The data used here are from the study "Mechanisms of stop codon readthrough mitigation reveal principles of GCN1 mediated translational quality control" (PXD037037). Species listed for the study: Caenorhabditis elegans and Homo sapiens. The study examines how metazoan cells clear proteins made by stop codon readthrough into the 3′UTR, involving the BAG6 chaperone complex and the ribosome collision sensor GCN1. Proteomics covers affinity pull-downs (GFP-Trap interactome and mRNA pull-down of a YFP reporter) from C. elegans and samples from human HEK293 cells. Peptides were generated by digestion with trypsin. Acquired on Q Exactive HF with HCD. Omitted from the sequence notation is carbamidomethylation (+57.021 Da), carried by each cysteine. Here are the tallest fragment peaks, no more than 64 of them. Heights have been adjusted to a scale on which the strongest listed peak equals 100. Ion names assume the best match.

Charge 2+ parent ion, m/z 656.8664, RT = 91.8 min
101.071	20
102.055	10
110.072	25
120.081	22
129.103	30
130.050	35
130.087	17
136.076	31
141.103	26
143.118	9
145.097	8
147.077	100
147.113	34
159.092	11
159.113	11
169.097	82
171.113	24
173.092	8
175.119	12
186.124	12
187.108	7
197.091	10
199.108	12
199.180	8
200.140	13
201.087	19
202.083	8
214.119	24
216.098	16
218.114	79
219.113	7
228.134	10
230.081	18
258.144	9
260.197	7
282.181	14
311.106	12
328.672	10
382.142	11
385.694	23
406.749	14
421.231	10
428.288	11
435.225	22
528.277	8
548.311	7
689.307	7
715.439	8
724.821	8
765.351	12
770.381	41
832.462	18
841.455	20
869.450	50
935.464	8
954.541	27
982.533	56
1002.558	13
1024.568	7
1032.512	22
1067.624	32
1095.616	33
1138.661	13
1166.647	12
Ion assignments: 147.077 -> y1 +Q, 218.114 -> y2 +A, 528.277 -> b4, 328.672 -> b5++ +Q, 770.381 -> b6 +N, 385.694 -> b6++, 869.450 -> b7 +V, 435.225 -> b7++, 982.533 -> b8 +I, 1095.616 -> b9 +I, 548.311 -> b9++, 1166.647 -> b10 +A, 130.050 -> y1-NH3, 201.087 -> y2-NH3, 841.455 -> a7, 954.541 -> a8, 1067.624 -> a9, 1138.661 -> a10, 101.071 -> immonium Q, 102.055 -> immonium E
Assignment: REELQNVIIAQ, probability 0.99
Elemental formula: C56H97N17O19
Theoretical neutral mass: 1311.7147 Da
Precursor mass error: +2.7 ppm
Cleavages seen: 7 of 10
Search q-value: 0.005
Source protein: Large ribosomal subunit protein eL36 (rpl-36, P49181)
Residues: 89-99
Termini: one end was not made by the enzyme